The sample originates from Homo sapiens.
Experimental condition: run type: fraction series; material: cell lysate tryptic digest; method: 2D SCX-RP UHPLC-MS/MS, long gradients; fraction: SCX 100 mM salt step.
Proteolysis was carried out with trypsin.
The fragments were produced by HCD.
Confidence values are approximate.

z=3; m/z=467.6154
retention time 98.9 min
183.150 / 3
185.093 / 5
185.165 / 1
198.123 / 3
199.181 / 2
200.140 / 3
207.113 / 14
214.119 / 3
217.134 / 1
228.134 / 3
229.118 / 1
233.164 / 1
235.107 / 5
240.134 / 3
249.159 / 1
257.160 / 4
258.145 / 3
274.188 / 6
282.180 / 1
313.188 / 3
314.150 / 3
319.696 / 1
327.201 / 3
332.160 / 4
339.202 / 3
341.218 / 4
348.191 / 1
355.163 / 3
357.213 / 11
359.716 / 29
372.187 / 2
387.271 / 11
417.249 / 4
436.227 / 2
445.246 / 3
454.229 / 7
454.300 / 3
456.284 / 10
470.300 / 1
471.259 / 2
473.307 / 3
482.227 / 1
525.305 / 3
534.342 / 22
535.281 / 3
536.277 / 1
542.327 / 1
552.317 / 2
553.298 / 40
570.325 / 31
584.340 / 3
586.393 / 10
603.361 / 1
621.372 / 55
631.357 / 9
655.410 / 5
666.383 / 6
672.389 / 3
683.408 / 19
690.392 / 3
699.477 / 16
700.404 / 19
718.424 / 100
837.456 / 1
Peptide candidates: {"KQ(deam)VVNIPSFIVR": 0.99}
Elemental formula: C65H109N17O17
Mass error: +4.0 ppm
Cleavages seen: 9 of 11
Stretches of unproven order: K1-Q2, V11-R12
Matched peaks: 185.093 int(PS), 200.140 int(NI-CO), 207.113 int(SF-CO), 214.119 int(VN), 228.134 int(NI), 229.118 int(Q(deam)V), 235.107 int(SF), 240.134 b2-H2O, 257.160 y2-NH3, 258.145 b2, 274.188 y2, 313.188 int(VVN), 314.150 int(PSF-H2O), 327.201 int(VNI), 332.160 int(PSF), 339.202 b3-H2O, 348.191 int(SFI), 357.213 b3, 359.716 y6++, 387.271 y3, 445.246 int(IPSF), 456.284 b4, 534.342 y4, 542.327 a5, 552.317 b5-H2O, 553.298 b5-NH3, 570.325 b5, 603.361 y5-H2O, 621.372 y5, 655.410 a6, 666.383 b6-NH3, 683.408 b6, 718.424 y6